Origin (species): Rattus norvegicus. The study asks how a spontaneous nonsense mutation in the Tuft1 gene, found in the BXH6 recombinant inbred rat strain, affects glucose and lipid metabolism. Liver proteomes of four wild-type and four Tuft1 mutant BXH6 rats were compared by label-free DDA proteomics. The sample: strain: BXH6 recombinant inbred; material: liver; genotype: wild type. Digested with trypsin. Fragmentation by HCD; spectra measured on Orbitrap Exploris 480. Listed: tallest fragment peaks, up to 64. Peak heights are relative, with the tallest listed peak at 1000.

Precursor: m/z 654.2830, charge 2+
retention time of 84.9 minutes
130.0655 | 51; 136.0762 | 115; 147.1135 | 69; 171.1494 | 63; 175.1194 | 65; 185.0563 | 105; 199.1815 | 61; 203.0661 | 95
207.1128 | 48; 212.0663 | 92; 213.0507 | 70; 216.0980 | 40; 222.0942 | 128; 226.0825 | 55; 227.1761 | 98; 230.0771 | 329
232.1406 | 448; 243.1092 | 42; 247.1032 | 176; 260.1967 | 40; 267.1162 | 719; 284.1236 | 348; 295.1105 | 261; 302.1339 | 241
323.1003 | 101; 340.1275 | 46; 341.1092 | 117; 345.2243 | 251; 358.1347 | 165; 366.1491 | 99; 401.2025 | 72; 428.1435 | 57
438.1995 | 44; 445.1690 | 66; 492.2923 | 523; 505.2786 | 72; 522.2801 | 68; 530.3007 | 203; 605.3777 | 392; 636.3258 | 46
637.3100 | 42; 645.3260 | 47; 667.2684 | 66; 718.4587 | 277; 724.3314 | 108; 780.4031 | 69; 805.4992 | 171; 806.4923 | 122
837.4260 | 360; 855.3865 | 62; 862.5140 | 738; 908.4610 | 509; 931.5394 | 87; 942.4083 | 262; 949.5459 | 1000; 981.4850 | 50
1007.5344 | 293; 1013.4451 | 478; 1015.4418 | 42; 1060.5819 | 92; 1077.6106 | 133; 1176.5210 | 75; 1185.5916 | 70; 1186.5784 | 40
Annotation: 136.0762 -> imm Y, 147.1135 -> y1, 260.1967 -> y2, 267.1162 -> a2, 295.1105 -> b2, 366.1491 -> b3, 522.2801 -> y4, 637.3100 -> y5, 724.3314 -> y6, 855.3865 -> y7, 942.4083 -> y8, 1013.4451 -> y9, 1176.5210 -> y10
Best hit: MYASMSDC[Methylthio]LIK (99%)
Formula: C54H90N12O17S4 | Backbone bonds with an ion: 9 of 10 | Source protein: Mitochondrial glutamate carrier 1 (Slc25a22, A0A0G2K5L2) | Precursor neutral mass: 1306.551 Da | Order not shown by the fragments: C8-L9
Further peaks fit a co-eluting peptide: DNQSGSLLFIGR (2+, m/z 653.84): 175.1194 -> y1, 230.0771 -> b2, 232.1406 -> y2, 345.2243 -> y3, 358.1347 -> b3, 445.1690 -> b4, 492.2923 -> y4, 605.3777 -> y5, 718.4587 -> y6, 805.4992 -> y7, 862.5140 -> y8, 949.5459 -> y9, 1077.6106 -> y10